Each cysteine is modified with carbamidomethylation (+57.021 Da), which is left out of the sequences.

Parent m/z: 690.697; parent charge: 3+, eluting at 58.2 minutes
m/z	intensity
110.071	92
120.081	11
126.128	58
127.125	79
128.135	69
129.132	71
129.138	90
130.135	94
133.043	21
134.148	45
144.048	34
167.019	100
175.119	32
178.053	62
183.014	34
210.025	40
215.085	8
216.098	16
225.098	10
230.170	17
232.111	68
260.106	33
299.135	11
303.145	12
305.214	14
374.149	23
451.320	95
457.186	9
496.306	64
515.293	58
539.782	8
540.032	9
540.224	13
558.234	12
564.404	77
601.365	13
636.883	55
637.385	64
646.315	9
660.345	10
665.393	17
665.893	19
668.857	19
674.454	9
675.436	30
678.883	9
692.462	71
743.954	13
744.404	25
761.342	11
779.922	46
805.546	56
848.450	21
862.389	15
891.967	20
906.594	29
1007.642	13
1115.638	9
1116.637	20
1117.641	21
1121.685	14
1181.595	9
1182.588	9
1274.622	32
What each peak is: 110.07 imm(H), 515.29 y9(2+), 779.92 y14(2+), 175.12 y1, 744.40 y13(2+), 848.45 y15(2+), 891.97 y16(2+), 678.88 y12(2+)
Match: SSLSHAMVIDSRNSSILPR
Confidence in the match: fairly confident, 90%
Runners-up: n/a
Explained intensity: 14% | Cleavages seen: 7 of 18 | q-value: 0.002 | Protein: Sorting and assembly machinery component 50 homolog (Samm50, Q8BGH2) | Protein's organism: Mus musculus | Observed mass: 2069.069 Da

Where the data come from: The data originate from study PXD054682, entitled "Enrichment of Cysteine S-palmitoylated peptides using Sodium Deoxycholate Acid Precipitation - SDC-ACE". Organisms in this study: Acyrthosiphon pisum and Mus musculus. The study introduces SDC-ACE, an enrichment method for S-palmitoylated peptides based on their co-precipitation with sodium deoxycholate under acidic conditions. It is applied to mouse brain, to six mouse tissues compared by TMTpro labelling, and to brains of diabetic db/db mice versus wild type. The protease used was trypsin. Fragmentation = HCD.